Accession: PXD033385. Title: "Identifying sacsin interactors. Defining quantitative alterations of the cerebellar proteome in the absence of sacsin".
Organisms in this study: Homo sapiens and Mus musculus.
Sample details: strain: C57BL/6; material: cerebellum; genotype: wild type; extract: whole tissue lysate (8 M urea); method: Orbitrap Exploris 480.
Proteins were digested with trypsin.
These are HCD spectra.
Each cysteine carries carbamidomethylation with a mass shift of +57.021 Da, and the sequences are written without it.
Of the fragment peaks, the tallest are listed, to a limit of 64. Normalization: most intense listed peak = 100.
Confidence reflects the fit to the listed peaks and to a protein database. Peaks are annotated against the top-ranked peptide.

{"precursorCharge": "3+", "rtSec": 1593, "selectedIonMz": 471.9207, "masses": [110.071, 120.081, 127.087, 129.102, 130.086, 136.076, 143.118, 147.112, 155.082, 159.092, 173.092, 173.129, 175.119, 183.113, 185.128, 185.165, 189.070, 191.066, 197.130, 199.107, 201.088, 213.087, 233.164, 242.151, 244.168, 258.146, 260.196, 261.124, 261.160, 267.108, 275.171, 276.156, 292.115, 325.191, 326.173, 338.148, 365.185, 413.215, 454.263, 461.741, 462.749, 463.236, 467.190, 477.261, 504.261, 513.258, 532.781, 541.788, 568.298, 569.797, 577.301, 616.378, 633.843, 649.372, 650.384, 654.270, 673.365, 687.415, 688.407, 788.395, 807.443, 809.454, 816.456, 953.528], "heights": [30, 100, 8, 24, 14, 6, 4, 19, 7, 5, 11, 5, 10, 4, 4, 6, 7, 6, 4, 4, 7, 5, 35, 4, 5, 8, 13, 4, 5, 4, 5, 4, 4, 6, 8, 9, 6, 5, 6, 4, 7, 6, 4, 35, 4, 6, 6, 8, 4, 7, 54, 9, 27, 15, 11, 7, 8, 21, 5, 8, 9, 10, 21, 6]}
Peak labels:
imm. H 110.071
imm. F 120.081
y1-H2O 129.102
y1-NH3 130.086
y1 147.112
internal-AE-CO 173.092
internal-LA 185.128
internal-AE 201.088
a2 233.164
y4(2+) 244.168
b2 261.160
internal-EH 267.108
internal-AEH 338.148
internal-AEHE 467.190
y8(2+) 477.261
y9-H2O(2+) 532.781
y9(2+) 541.788
y10-H2O(2+) 568.298
y10(2+) 577.301
y5 616.378
y11(2+) 633.843
y6 687.415
y7 816.456
Call: FLAEHEAEALRK (0.99)
Elemental formula: C63H100N18O19
Bonds covered: 9 of 11
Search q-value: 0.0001
Species: Mus musculus
Measured neutral mass: 1412.740 Da